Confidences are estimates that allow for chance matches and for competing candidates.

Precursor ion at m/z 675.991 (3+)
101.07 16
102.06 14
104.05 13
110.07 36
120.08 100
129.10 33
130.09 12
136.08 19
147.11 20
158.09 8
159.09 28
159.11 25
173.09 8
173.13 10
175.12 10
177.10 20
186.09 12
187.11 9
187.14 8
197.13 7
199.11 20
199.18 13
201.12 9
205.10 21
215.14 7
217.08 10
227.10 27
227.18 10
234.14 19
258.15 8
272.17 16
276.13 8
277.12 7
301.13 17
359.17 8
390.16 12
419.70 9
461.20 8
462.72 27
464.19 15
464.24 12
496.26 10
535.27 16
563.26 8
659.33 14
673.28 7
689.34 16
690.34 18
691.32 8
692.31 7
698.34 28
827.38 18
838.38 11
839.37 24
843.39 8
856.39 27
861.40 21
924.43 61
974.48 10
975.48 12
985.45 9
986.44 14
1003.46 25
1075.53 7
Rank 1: QLNHSFEFVPEYATESK [99%]
Formula: C92H132N22O30
Intensity explained: 61%
Measured neutral mass: 2024.951 Da
Stretches of unproven order: Q1-E7, T14-E15
What each peak is: 101.07 [a1]; 102.06 [imm E]; 110.07 [imm H]; 120.08 [imm F]; 129.10 [y1-H2O]; 130.09 [y1-NH3]; 136.08 [imm Y]; 147.11 [y1]; 173.09 [y3-H2O++]; 197.13 [int(VP)]; 199.11 [int(PE-CO)]; 217.08 [int(ES)]; 227.10 [int(PE)]; 234.14 [y2]; 277.12 [int(FE)]; 390.16 [int(PEY)]; 419.70 [b7-H2O++]; 461.20 [int(PEYA)]; 462.72 [y8++]; 464.24 [y4]; 535.27 [y5]; 563.26 [b5-NH3]; 698.34 [y6]; 827.38 [y7]; 838.38 [b7-H2O]; 839.37 [b7-NH3]; 856.39 [b7]; 924.43 [y8]; 985.45 [b8-H2O]; 986.44 [b8-NH3]; 1003.46 [b8]

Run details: The material is from Drosophila melanogaster. Proteolytic enzyme: trypsin. Instrument: Q Exactive, HCD.